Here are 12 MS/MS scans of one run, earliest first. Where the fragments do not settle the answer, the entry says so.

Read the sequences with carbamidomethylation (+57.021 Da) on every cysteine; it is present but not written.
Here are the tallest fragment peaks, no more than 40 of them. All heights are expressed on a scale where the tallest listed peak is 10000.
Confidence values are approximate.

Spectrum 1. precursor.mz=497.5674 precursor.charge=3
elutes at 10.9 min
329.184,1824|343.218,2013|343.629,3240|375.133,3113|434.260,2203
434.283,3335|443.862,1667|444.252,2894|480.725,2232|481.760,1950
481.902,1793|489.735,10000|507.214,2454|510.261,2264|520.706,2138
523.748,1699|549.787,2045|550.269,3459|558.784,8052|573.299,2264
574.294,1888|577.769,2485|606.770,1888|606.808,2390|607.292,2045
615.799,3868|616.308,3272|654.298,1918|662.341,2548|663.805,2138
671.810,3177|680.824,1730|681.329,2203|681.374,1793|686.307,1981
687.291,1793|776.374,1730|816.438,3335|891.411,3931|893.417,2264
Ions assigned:
434.260: y4
662.341: y6 +NN
776.374: y7 +N
891.411: y8 +N[Deamidated]
510.261: y9^2 +K
558.784: y10^2 +P
615.799: y11^2 +N
375.133: b3 +MEN
549.787: y10-H2O^2
550.269: y10-NH3^2
606.808: y11-H2O^2
607.292: y11-NH3^2
671.810: y12-NH3^2
520.706: b9-NH3^2
Call: MENPKN[Deamidated]NNNSSLK (prob. 70%) or MENPKNN[Deamidated]NNSSLK (prob. 25%)
Too few site-determining ions to place the modification firmly.
Measured neutral mass: 1489.680 Da

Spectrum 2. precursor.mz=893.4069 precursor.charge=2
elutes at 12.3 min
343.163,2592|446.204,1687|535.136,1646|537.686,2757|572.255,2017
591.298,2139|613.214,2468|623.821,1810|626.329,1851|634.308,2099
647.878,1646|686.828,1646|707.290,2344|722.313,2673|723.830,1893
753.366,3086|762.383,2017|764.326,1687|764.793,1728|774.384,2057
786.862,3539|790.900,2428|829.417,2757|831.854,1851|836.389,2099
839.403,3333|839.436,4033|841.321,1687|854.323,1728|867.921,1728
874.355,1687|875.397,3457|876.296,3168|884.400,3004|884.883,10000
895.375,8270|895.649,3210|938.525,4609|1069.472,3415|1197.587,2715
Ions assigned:
839.436: y7
1069.472: y9 +DN[Deamidated]
1197.587: y10 +K
786.862: y13^2 +EMD
836.389: y14^2 +V
343.163: b3 +NVE
884.400: p-H2O^2
884.883: p-NH3^2
Call: NVEMDKDN[Deamidated]GKQYSTR (prob. 65%) or none of these (prob. 35%)
Measured neutral mass: 1784.799 Da

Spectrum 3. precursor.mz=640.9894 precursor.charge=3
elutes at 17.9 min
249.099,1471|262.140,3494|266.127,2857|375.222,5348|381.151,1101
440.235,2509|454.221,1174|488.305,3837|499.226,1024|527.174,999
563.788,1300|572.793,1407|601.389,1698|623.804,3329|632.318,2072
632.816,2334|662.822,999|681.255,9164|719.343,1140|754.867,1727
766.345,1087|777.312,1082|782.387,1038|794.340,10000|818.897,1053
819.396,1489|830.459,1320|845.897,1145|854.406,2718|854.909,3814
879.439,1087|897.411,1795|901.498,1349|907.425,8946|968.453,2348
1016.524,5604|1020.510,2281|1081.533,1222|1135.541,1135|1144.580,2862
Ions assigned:
440.235: y4
782.387: y7 +ENV
897.411: y8 +D
968.453: y9 +A
1081.533: y10 +L
719.343: y13^2 +NNQ
754.867: y14^2 +A
818.897: y16^2 +GA
854.406: y17^2 +A
845.897: y17-NH3^2
819.396: y16^2 isotope
854.909: y17^2 isotope
Call: VIAGAANNQLADENVHGAR isolated at M+1 (prob. 65%) or none of these (prob. 35%)
Measured neutral mass: 1919.946 Da (M+1 peak)

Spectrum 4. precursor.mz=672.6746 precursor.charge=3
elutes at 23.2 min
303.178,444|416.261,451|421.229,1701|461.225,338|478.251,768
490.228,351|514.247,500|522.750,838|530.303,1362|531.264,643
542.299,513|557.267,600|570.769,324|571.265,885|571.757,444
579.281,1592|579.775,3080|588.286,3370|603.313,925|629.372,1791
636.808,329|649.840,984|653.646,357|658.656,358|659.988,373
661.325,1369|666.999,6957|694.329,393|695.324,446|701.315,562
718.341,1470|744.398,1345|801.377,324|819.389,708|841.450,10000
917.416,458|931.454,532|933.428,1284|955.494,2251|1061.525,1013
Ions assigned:
303.178: y3 +GAR
416.261: y4 +L
530.303: y5 +N
629.372: y6 +V
744.398: y7 +D
841.450: y8 +P
421.229: y8^2
955.494: y9 +N
478.251: y9^2
542.299: y10^2 +K
649.840: y12^2 +TN
931.454: y17^2
490.228: b4
603.313: b5 +L
718.341: b6 +D
819.389: b7 +T
933.428: b8 +N
1061.525: b9 +K
531.264: b9^2
588.286: b10^2 +N
636.808: b11^2 +P
694.329: b12^2 +D
701.315: b6-NH3
801.377: b7-H2O
522.750: b9-NH3^2
579.281: b10-H2O^2
579.775: b10-NH3^2
666.999: p-NH3^3
Call: [Delta:H(2)C(2)]-KGDYLDTNKNPDVNLGAR (prob. 90%)
Backbone bonds with an ion: 13 of 17
Measured neutral mass: 2015.002 Da

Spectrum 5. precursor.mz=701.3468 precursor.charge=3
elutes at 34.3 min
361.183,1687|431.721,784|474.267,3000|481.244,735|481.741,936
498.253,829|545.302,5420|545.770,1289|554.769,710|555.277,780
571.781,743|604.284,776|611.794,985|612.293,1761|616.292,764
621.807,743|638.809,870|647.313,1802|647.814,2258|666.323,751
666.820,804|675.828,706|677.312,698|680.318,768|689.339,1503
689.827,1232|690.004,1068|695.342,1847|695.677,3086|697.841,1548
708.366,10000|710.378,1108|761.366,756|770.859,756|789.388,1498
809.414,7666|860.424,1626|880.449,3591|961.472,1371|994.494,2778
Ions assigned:
361.183: y3 +GER
474.267: y4 +L
545.302: y5 +A
708.366: y6 +Y
809.414: y7 +T
880.449: y8 +A
994.494: y9 +N
621.807: y11^2 +TF
789.388: b7
860.424: b8 +A
961.472: b9 +T
481.244: b9^2
554.769: b10^2 +F
611.794: b11^2 +N
647.313: b12^2 +A
697.841: b13^2 +T
431.721: y8-H2O^2
545.770: b10-H2O^2
770.859: b14-NH3^2
695.342: p-H2O^3
695.677: p-NH3^3
555.277: b10^2 isotope
647.814: b12^2 isotope
Call: FKNNN[Deamidated]GIATFNATYALGER (prob. 70%) or FKNN[Deamidated]NGIATFNATYALGER (prob. 15%) or FKN[Deamidated]NNGIATFNATYALGER (prob. 10%)
Too few site-determining ions to place the modification firmly.
Measured neutral mass: 2101.019 Da

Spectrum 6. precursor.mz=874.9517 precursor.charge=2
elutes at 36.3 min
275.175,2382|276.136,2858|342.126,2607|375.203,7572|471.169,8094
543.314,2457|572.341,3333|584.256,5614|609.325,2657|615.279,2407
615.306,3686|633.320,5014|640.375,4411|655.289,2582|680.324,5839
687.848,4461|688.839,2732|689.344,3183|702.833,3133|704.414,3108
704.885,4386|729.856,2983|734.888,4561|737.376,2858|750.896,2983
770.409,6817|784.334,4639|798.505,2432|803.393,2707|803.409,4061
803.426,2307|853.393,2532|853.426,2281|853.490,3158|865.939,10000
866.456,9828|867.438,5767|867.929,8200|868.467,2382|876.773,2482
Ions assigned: none
Call: no peptide assigned
Measured neutral mass: 1747.889 Da

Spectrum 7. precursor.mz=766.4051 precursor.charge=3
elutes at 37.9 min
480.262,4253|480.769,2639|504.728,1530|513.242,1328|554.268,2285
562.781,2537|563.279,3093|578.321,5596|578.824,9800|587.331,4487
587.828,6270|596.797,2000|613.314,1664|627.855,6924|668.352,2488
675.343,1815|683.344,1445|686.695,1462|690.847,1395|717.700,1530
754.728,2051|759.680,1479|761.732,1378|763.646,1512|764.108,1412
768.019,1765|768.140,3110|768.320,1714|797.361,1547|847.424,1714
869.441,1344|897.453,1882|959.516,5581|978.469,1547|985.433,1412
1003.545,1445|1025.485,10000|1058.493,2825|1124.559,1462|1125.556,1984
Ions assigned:
1025.485: y10
513.242: y10^2
1124.559: y11 +V
562.781: y11^2
613.314: y12^2 +T
959.516: b9
480.262: b9^2
587.331: b11^2 +IT
504.728: y10-NH3^2
554.268: y11-NH3^2
578.321: b11-H2O^2
578.824: b11-NH3^2
627.855: b12-H2O^2
563.279: y11^2 isotope
587.828: b11^2 isotope
1125.556: y11 isotope
Call: GITKPVTFDITVN[Deamidated]GNTATTAFK (prob. 25%) or none of these (prob. 75%)
Measured neutral mass: 2296.193 Da

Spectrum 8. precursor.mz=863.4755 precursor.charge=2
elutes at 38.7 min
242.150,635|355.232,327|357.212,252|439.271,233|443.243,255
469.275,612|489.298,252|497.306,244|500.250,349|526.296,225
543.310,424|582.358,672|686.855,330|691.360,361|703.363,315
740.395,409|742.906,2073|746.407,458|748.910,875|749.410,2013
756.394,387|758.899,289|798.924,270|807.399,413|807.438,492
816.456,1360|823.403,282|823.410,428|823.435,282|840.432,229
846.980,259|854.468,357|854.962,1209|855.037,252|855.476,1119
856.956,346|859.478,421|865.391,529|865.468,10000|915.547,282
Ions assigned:
816.456: y7
742.906: y13^2
242.150: b2 +IQ
355.232: b3 +L
469.275: b4 +N
582.358: b5 +L
854.468: p-H2O^2
854.962: p-NH3^2
Call: IQLNLNDVAENNLKK (prob. 70%) or none of these (prob. 30%)
Measured neutral mass: 1724.936 Da

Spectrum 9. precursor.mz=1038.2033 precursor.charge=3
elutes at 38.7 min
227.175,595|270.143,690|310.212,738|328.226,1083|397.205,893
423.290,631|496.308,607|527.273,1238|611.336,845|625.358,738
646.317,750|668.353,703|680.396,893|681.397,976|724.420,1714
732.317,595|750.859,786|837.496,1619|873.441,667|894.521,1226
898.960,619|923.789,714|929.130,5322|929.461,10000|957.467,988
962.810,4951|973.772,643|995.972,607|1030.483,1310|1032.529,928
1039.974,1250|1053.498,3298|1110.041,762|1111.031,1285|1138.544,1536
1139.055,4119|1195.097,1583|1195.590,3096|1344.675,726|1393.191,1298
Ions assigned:
527.273: y9^2
995.972: y18^2
1053.498: y19^2 +N[Deamidated]
1110.041: y20^2 +I
1138.544: y21^2 +G
1195.097: y22^2 +I
1344.675: y25^2 +AEV
1393.191: y26^2 +P
929.130: y26^3
962.810: y27^3 +T
227.175: b2 +LI
328.226: b3 +T
496.308: b5 +PA
625.358: b6 +E
724.420: b7 +V
837.496: b8 +I
894.521: b9 +G
397.205: y7-H2O^2
310.212: b3-H2O
1032.529: p-NH3^3
270.143: TPA internal
929.461: y26^3 isotope
1195.590: y22^2 isotope
Call: LITPAEVIGIN[Deamidated]GAEHVESLDIEENGAHRK (prob. 80%) or none of these (prob. 20%)
Measured neutral mass: 3111.588 Da

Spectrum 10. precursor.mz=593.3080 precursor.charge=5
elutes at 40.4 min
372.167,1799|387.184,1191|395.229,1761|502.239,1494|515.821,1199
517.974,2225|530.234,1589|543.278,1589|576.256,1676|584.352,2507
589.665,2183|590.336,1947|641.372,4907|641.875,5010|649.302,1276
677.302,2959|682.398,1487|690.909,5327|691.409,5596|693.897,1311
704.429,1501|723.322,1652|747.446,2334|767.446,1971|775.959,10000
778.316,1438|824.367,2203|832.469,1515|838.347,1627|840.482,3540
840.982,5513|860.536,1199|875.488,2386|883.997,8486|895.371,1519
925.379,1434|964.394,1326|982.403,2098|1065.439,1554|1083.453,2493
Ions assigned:
395.229: y3 +TFK
704.429: y6 +PVI
860.536: y7 +R
515.821: y9^2 +AV
584.352: y10^2 +H
641.372: y11^2 +N
690.909: y12^2 +V
747.446: y13^2 +L
775.959: y14^2 +G
840.482: y15^2 +E
883.997: y16^2 +S
589.665: y16^3
530.234: b5
677.302: b6 +F
824.367: b7 +F
1083.453: b10 +N[Deamidated]GS
682.398: y12-NH3^2
767.446: y14-NH3^2
875.488: y16-NH3^2
1065.439: b10-H2O
502.239: a5
649.302: a6
372.167: FSH internal
387.184: ISEG internal
641.875: y11^2 isotope
691.409: y12^2 isotope
840.982: y15^2 isotope
Call: TGFSHFFN[Deamidated]GSISEGLVNHAVRPVITFK (prob. 90%)
Chemical formula: C137H204N36O38
Backbone bonds with an ion: 15 of 26
Measured neutral mass: 2961.504 Da

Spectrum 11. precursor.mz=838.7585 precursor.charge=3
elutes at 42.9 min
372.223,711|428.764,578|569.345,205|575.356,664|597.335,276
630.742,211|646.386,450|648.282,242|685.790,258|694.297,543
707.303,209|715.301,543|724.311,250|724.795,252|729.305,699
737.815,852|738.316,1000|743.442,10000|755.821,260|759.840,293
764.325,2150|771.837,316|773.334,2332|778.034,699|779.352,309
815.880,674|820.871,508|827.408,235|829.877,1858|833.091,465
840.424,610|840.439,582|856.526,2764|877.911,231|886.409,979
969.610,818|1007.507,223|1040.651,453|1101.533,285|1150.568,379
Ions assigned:
575.356: y5
646.386: y6 +A
743.442: y7 +P
372.223: y7^2
856.526: y8 +I
428.764: y8^2
969.610: y9 +I
1040.651: y10 +A
1150.568: y21^2
827.408: b7
694.297: b12^2
737.815: b13^2 +S
773.334: b14^2 +A
829.877: b15^2 +I
886.409: b16^2 +I
685.790: b12-NH3^2
729.305: b13-NH3^2
764.325: b14-H2O^2
820.871: b15-H2O^2
877.911: b16-NH3^2
833.091: p-NH3^3
597.335: PAPAFL internal
738.316: b13^2 isotope
Call: TLVFNHDSWDN[Deamidated]GSAIIPAPAFLK (prob. 80%) or none of these (prob. 20%)
Measured neutral mass: 2513.254 Da

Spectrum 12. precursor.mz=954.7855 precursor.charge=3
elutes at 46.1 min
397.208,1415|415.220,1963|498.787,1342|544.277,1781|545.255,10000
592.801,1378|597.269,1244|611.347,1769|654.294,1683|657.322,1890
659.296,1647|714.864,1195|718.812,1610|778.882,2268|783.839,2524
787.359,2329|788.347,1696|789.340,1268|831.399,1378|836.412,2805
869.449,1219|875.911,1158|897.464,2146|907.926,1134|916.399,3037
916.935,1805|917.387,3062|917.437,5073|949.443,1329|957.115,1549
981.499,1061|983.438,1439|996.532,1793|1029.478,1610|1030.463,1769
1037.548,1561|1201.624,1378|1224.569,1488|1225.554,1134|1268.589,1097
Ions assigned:
545.255: y5
659.296: y6 +N
788.347: y7 +E
917.387: y8 +E
1030.463: y9 +L
597.269: y10^2 +Y
654.294: y11^2 +N
718.812: y12^2 +E
983.438: y17^2
1224.569: y22^2
415.220: b4
611.347: b6 +PV
897.464: b9 +SQA
996.532: b10 +V
397.208: b4-H2O
Call: EVVSPVSQAVGEMLENYLEENPN[Deamidated]DAK (prob. 60%) or EVVSPVSQAVGEMLENYLEEN[Deamidated]PNDAK (prob. 5%) or none of these (prob. 35%)
Too few site-determining ions to place the modification firmly.
Measured neutral mass: 2861.335 Da

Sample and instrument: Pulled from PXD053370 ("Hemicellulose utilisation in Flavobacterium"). Sample source (organism): Flavobacterium sp. F52. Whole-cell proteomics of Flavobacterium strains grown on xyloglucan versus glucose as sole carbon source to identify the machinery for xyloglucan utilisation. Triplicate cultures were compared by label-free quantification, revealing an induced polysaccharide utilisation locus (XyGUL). Protein digestion was performed with trypsin. Analysis was carried out on Orbitrap Fusion.